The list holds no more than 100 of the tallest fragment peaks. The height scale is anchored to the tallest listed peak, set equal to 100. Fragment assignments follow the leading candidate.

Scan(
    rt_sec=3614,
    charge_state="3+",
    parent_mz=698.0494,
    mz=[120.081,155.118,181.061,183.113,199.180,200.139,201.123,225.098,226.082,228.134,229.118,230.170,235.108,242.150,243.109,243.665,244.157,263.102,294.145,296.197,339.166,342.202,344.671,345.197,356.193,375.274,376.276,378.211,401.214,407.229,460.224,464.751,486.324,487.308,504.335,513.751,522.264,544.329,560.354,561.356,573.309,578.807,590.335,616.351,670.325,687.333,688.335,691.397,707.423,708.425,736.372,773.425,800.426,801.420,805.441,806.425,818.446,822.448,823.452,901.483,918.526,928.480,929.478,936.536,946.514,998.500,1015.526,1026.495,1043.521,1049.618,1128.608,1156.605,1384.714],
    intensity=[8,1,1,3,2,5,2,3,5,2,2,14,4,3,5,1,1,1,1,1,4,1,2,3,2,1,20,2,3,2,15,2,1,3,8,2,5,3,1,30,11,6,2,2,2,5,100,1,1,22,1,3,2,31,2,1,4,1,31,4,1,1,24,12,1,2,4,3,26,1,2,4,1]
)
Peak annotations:
376.28 → y1
504.34 → y2
561.36 → y3
708.43 → y4
823.45 → y5
936.54 → y6
1049.62 → y7
345.20 → b1
460.22 → b2
573.31 → b3
688.34 → b4
801.42 → b5
929.48 → b6
1043.52 → b7
1156.61 → b8
1384.71 → b10
486.32 → y2-H2O
487.31 → y2-NH3
244.16 → y2-NH3++
544.33 → y3-NH3
691.40 → y4-NH3
805.44 → y5-H2O
806.43 → y5-NH3
918.53 → y6-H2O
670.33 → b4-H2O
1026.50 → b7-NH3
773.43 → a5
901.48 → a6
1015.53 → a7
1128.61 → a8
200.14 → internal NL-CO
201.12 → internal DL-CO
228.13 → internal NL
229.12 → internal DL
235.11 → internal DF-CO
242.15 → internal LQ
243.11 → internal QN
263.10 → internal DF
342.20 → internal LDL
356.19 → internal LQN
120.08 → immonium F
230.17 → tag ion
Peptide matches:
* (+229.16)-DDLDLQNLIDFGQK(+229.16), 99%
Chemical formula: C87[13C]8H152N20[15N]2O30
Bond coverage: 13 of 13
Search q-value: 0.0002
From protein: Tetraspanin (Tspan33, A6IEE5)
Protein positions: 139-152
Taxon: Rattus norvegicus
Residues whose order the peaks leave open: none

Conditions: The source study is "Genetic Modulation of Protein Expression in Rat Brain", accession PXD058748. Taxonomy: Rattus norvegicus. Recorded for this sample: material: whole brain. Proteolysis was carried out with trypsin. Spectra were recorded on Orbitrap Fusion using HCD fragmentation.